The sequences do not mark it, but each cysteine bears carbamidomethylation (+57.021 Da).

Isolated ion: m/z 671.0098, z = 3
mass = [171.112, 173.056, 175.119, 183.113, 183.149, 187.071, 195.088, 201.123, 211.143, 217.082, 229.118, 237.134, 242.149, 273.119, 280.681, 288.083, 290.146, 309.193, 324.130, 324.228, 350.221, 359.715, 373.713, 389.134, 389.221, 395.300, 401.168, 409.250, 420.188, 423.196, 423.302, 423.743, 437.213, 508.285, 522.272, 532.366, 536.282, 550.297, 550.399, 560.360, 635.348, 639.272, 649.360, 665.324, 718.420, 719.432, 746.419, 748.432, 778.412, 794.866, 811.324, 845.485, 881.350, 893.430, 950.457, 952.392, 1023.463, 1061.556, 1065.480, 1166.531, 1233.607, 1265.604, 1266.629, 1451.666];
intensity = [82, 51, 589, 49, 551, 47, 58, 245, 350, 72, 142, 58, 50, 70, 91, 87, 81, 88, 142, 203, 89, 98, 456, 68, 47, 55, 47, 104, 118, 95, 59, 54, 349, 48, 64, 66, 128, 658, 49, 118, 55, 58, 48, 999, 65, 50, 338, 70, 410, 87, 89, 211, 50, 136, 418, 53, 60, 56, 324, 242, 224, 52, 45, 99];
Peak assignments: 175.119: y1 | 290.146: y2 | 437.213: y3 | 550.297: y4 | 665.324: y5 | 778.412: y6 | 893.430: y7 | 950.457: y8 | 1065.480: y9 | 1166.531: y10 | 1265.604: y11 | 1451.666: y13 | 794.866: y14(2+) | 211.143: b2 | 324.228: b3 | 423.302: b4 | 560.360: b5 | 280.681: b5(2+) | 309.193: b6(2+) | 746.419: b7 | 373.713: b7(2+) | 845.485: b8 | 1061.556: b10 | 1233.607: b12 | 273.119: y2-17 | 420.188: y3-17 | 522.272: b10-18(2+) | 183.149: a2 | 395.300: a4 | 718.420: a7 | 173.056: int(DG) | 183.113: int(VT-18) | 187.071: int(GE) | 195.088: int(HG) | 201.123: int(VT) | 217.082: int(TD) | 229.118: int(EV) | 237.134: int(VH) | 288.083: int(DGD) | 324.130: int(HGE) | 350.221: int(LVH) | 401.168: int(DGDI) | 423.196: int(VHGE)
Proposed peptide: PLLVHGEVTDGDIDIFDR
How sure: 99%
Modified residues: none | Elemental formula: C89H139N23O30 | Theoretical neutral mass: 2010.0058 Da | Matched intensity: 86% | Bond coverage: 16 of 17 | Source protein: Dihydroorotase (pyrC, Q1LRD4) | Organism: Cupriavidus metallidurans | Peptide ends: one end was not made by the enzyme

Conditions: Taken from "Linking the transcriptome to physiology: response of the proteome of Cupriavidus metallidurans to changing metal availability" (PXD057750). Sample organism: Cupriavidus metallidurans CH34. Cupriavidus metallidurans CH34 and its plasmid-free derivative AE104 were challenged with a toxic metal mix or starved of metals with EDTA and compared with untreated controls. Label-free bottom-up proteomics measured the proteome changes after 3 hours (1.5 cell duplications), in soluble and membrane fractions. Sample details: medium: Tris-buffered mineral salt medium with sodium gluconate. Peptides were produced with trypsin as the protease. Measured on Orbitrap Exploris 480 (HCD).